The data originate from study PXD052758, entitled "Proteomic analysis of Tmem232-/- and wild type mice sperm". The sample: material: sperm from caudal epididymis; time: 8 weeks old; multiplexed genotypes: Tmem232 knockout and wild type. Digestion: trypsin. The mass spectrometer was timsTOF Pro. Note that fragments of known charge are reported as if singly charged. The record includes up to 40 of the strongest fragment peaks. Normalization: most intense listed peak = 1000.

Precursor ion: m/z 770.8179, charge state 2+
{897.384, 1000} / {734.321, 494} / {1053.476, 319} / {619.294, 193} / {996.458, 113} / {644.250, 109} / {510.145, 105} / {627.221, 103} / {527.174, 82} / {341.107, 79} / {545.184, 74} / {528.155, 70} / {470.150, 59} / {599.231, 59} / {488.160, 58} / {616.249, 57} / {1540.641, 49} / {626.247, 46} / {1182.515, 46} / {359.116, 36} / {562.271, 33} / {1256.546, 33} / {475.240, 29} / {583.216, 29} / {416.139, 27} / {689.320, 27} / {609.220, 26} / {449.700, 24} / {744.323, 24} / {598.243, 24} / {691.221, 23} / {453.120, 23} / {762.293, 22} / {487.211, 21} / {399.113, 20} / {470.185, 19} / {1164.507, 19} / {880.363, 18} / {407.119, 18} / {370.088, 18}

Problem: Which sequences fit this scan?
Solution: EDNEGVYN(deam)GSWGGR
Confidence in the match: firm, 99%

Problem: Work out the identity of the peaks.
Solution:
341.107  b3-H2O
359.116  b3
416.139  internal DNEG
470.150  b4-H2O
475.240  y4
488.160  b4
527.174  b5-H2O
528.155  b5-NH3
545.184  b5
562.271  y5
619.294  y6
626.247  b6-H2O
627.221  b6-NH3
644.250  b6
734.321  y7
880.363  y8-NH3
897.384  y8
996.458  y9
1053.476  y10
1164.507  y11-H2O
1182.515  y11

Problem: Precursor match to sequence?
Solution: The calculated m/z equals 770.8186; accordingly, the error equals -0.9 ppm.